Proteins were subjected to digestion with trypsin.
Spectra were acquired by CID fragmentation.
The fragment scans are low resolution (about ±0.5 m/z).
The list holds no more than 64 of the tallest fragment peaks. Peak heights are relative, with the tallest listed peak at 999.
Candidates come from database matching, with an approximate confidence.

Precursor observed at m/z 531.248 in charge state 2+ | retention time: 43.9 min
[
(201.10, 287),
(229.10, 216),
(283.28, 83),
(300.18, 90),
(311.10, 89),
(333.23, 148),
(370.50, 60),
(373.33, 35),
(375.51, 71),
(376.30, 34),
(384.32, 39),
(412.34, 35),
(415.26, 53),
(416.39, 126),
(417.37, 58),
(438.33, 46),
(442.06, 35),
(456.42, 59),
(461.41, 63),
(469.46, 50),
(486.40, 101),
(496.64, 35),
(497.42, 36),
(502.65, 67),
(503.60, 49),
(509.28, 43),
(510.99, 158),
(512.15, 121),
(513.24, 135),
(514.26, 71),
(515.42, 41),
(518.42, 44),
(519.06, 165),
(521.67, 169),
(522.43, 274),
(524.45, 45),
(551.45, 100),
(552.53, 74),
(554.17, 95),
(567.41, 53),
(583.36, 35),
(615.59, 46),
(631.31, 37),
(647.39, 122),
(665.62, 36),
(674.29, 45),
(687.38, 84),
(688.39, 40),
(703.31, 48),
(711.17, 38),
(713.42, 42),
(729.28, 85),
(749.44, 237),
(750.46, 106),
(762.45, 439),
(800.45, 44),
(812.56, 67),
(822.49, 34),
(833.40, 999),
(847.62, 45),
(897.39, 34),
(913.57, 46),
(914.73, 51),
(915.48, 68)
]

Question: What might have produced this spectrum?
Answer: DLADDAQWK
Estimated confidence: 99%

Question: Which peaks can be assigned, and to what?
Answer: y2 at 333.23 | y3 at 461.41 | y5 at 647.39 | y6 at 762.45 | y7 at 833.40 | b2 at 229.10 | b3 at 300.18 | b4 at 415.26 | b7 at 729.28 | b8 at 915.48 | b8-H2O at 897.39 | a2 at 201.10 | p-H2O^2+ at 522.43